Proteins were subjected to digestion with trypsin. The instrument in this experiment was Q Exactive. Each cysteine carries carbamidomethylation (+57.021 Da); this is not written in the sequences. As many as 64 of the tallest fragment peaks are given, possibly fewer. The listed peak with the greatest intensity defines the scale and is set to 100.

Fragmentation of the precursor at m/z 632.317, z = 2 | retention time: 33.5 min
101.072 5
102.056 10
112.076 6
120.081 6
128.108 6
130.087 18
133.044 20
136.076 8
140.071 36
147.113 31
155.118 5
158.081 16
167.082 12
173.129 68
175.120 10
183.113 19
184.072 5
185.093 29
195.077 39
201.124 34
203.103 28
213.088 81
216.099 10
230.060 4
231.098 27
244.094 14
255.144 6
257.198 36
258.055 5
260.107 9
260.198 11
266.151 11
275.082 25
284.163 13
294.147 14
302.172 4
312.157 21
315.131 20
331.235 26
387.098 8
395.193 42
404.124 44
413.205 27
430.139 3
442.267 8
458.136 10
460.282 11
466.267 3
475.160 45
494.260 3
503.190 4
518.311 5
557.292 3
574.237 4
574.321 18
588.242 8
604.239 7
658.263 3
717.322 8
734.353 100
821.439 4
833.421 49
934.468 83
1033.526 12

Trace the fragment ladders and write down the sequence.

With m/z 632.317 and charge 2+, the precursor has a neutral mass of 1262.619 Da.

y ions: C-terminus first, starting mass water plus a proton (19.018):
y1 147.113: +128.095 = K
y2 260.198: +113.085 = L/I
y3 331.235: +71.037 = A
y4 460.282: +129.047 = E
y5 574.321: +114.039 = N
y6 734.353: +160.032 = C(+57.02)
y7 833.421: +99.068 = V
y8 934.468: +101.047 = T
Last y ion to MH+: 329.16 = a stretch that the mass alone does not identify

These steps get as far as [329.16 Da]TVCNEALK, leaving the gaps open. L is written for L/I.

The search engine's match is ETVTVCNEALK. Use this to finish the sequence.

ETV accounts for the 329.16 gap (calc. 329.159).
Its calculated mass is 1262.618 Da, and the precursor gives 1262.619.

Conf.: 0.99
Peak identities:
- 102.06: a1
- 130.09: y1-NH3
- 133.04: C(cam) immonium
- 147.11: y1
- 173.13: int. TV-CO
- 183.11: int. TV-H2O
- 201.12: int. TV
- 203.10: a2
- 213.09: b2-H2O
- 216.10: int. NE-CO
- 231.10: b2
- 244.09: int. NE
- 260.11: int. VC
- 260.20: y2
- 275.08: int. CN
- 302.17: a3
- 312.16: b3-H2O
- 315.13: int. NEA
- 331.24: y3
- 404.12: int. CNE
- 413.21: b4-H2O
- 442.27: y4-H2O
- 460.28: y4
- 475.16: int. CNEA
- 503.19: int. VCNE
- 557.29: y5-NH3
- 574.32: y5
- 717.32: y6-NH3
- 734.35: y6
- 833.42: y7
- 934.47: y8